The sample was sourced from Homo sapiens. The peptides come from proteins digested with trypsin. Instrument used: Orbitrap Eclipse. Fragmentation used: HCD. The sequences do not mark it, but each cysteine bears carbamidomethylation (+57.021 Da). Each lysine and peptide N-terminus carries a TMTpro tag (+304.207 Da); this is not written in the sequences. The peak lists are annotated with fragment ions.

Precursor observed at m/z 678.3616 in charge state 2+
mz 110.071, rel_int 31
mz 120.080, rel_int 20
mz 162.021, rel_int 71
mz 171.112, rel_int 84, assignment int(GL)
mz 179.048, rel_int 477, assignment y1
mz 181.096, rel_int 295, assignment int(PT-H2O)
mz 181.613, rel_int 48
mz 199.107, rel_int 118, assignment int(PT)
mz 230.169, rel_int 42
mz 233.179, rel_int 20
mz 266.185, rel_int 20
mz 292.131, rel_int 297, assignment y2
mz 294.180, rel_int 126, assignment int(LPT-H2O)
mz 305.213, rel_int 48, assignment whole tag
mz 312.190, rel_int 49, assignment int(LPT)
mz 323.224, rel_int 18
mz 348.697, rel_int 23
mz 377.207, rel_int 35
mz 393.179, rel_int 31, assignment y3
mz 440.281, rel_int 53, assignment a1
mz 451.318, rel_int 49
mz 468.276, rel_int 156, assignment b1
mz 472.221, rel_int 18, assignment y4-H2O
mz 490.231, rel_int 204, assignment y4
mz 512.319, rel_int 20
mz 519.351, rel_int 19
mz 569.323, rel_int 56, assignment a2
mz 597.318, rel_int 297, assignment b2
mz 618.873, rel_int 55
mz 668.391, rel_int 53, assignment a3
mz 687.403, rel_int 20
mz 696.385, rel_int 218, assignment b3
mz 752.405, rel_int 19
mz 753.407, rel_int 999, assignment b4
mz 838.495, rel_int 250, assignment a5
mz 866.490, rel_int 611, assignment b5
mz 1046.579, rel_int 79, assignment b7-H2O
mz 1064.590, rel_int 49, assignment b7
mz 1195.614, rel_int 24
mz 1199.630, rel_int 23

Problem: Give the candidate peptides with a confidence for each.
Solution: YEVGLPTLC (confident)

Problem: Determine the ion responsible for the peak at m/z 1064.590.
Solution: The peak at m/z 1064.590 is the ion b7, which here means the first 7 residues (YEVGLPT), charge 1+.

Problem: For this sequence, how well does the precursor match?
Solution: With a calculated m/z of 678.3636, the error comes to -3.0 ppm.